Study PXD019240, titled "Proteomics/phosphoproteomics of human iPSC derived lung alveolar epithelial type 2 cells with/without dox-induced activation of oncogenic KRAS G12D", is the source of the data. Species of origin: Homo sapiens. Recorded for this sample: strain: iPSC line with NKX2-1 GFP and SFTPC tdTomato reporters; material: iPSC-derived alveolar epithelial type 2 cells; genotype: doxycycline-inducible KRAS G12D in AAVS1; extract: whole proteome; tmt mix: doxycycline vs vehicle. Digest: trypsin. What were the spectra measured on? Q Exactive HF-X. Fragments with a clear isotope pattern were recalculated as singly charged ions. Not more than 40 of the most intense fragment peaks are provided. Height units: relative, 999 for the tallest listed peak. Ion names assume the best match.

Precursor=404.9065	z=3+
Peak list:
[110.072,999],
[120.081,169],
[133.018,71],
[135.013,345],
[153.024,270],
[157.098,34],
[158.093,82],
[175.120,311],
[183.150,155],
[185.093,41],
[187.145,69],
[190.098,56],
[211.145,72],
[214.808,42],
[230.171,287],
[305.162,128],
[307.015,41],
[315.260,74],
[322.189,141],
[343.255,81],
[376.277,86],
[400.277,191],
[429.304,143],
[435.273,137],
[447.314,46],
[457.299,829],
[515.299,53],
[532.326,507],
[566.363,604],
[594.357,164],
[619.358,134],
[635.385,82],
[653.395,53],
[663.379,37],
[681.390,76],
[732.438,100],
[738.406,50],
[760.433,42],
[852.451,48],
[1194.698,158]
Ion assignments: 175.12 y1+ | 322.19 y2+ | 435.27 y3+ | 532.33 y4+ | 619.36 y5+ | 343.26 b1+ | 400.28 b2+ | 457.30 b3+ | 594.36 b4+ | 681.39 b5+ | 158.09 y1-NH3+ | 305.16 y2-NH3+ | 515.30 y4-NH3+ | 738.41 y6-H2O+ | 852.45 y8-H2O+ | 663.38 b5-H2O+ | 760.43 b6-H2O+ | 315.26 a1+ | 429.30 a3+ | 566.36 a4+ | 653.40 a5+ | 157.10 internal SP-CO | 183.15 internal PI-CO | 185.09 internal SP | 211.15 internal PI | 110.07 imm. H | 120.08 imm. F | 230.17 intact tag
Interpretation: (tmt)-IGGHSPIFR [confident]
Modified residues: a TMT 6/10/11-plex tag on the N-terminus | Protein: Nuclear factor of activated T-cells, cytoplasmic 4 (NFATC4, Q14934) | Location: 391-399 | Organism: Homo sapiens | Residues the ladder does not order: none